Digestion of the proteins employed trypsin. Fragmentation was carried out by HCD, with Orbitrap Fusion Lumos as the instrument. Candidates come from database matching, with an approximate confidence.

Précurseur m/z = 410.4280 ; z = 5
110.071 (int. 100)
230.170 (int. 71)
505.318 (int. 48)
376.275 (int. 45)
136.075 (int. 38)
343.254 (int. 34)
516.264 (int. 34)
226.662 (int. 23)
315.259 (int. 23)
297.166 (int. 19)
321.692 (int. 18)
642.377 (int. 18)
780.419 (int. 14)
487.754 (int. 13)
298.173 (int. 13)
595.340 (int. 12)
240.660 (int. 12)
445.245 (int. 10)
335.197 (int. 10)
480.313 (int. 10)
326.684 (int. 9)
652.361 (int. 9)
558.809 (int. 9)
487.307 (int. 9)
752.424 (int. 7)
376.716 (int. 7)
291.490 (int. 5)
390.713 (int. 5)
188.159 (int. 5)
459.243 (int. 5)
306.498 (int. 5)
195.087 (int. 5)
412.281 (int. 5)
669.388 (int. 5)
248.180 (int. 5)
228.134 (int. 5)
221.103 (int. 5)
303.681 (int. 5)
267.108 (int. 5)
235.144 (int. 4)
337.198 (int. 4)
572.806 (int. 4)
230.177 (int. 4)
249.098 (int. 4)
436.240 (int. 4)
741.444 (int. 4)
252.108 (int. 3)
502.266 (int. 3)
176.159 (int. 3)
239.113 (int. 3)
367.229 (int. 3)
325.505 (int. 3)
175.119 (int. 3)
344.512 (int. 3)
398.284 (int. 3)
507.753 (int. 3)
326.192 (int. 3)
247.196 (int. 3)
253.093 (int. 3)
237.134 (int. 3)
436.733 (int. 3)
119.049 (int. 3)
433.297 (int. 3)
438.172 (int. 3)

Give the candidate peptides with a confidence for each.
(tmt)-IHDGQHGGIYVHEK(tmt)
Certainty: 0.99

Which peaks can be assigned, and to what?
immonium H = 110.071, intact tag = 230.170, y2 = 505.318, y1 = 376.275, immonium Y = 136.075, b1 = 343.254, b8^2 = 516.264, a1 = 315.259, y3^2 = 321.692, y3 = 642.377, b5 = 780.419, b7^2 = 487.754, b3^2 = 298.173, b3 = 595.340, b2^2 = 240.660, b2 = 480.313, b4^2 = 326.684, b4 = 652.361, y2-H2O = 487.307, a5 = 752.424, b5^2 = 390.713, b6^2 = 459.243, b6^3 = 306.498, internal HG = 195.087, internal GGI = 228.134, internal HE = 267.108, b9^2 = 572.806, internal HE-H2O = 249.098, y4 = 741.444, internal HGG = 252.108, internal HE-CO = 239.113, b7^3 = 325.505, b8^3 = 344.512, b8-NH3^2 = 507.753, internal HD = 253.093, internal VH = 237.134, internal HDGQ = 438.172